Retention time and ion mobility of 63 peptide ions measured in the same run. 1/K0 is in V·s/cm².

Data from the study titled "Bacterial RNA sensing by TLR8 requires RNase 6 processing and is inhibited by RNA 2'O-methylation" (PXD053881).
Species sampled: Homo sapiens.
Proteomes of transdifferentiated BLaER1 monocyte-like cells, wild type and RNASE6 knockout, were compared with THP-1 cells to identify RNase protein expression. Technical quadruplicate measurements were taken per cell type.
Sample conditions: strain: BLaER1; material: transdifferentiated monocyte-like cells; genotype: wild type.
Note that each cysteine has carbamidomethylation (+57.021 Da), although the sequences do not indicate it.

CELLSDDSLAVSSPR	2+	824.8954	57.2	1.060
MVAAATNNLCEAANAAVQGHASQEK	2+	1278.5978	51.2	1.293
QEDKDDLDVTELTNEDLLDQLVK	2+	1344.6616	86.2	1.372
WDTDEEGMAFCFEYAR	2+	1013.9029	78.1	1.132
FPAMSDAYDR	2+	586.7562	39.0	0.895
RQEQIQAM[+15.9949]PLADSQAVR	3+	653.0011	26.8	0.837
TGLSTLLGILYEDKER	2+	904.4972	85.8	1.216
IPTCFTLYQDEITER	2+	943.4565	71.9	1.132
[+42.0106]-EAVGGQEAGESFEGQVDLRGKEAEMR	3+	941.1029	42.7	1.039
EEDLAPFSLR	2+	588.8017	62.6	0.884
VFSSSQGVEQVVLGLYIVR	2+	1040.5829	88.3	1.203
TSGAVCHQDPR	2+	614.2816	2.7	0.940
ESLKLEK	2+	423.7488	8.7	0.797
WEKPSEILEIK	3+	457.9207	56.3	0.807
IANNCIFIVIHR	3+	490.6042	59.0	0.763
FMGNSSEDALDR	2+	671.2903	29.5	0.945
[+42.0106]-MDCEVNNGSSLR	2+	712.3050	38.9	0.975
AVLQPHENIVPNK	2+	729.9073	26.5	1.008
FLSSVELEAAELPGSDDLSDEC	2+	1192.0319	85.2	1.260
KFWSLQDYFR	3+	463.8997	74.1	0.765
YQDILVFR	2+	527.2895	63.1	0.854
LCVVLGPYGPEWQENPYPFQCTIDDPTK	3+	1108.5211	88.0	1.043
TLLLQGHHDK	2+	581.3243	8.1	0.933
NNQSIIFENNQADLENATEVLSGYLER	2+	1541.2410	90.5	1.447
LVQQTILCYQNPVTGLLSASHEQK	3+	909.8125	79.1	1.121
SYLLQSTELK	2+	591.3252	46.0	0.926
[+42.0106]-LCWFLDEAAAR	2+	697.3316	88.5	0.980
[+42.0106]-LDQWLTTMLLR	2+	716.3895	94.4	0.990
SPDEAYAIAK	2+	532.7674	20.7	0.859
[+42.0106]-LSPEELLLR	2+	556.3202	76.0	0.902
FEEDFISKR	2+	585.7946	31.1	0.903
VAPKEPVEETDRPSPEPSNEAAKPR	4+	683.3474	14.9	0.988
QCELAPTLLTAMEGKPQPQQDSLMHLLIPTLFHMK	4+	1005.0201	91.3	1.127
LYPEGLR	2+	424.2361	35.1	0.799
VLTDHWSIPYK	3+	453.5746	54.0	0.797
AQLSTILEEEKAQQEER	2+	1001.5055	45.2	1.227
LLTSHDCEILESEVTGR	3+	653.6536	60.5	0.851
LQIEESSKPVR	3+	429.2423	14.6	0.793
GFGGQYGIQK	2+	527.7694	26.1	0.855
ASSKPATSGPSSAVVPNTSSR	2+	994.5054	15.1	1.149
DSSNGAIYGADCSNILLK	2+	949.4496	65.2	1.149
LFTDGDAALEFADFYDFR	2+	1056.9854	90.8	1.195
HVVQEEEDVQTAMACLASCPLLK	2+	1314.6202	82.6	1.359
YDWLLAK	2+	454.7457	58.8	0.803
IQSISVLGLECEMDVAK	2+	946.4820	80.8	1.148
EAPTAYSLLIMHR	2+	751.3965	64.1	1.051
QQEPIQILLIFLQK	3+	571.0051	95.2	0.865
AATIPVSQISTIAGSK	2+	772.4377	59.8	1.023
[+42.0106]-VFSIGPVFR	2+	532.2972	87.8	0.834
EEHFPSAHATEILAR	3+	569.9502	36.3	0.810
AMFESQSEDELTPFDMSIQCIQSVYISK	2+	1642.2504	90.8	1.501
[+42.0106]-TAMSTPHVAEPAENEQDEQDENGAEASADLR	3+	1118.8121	48.0	1.032
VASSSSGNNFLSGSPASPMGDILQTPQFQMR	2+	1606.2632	86.0	1.460
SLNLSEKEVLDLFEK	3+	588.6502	81.8	0.849
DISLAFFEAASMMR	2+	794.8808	92.7	1.026
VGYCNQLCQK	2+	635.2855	17.4	0.923
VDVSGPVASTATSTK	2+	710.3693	25.3	0.978
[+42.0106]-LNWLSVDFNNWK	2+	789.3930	92.1	1.048
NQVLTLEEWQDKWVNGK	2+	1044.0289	72.9	1.262
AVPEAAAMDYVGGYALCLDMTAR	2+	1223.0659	86.4	1.319
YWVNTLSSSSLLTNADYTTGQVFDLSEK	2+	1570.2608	88.9	1.488
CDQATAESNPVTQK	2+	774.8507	11.6	1.010
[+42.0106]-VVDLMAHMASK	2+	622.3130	65.9	0.941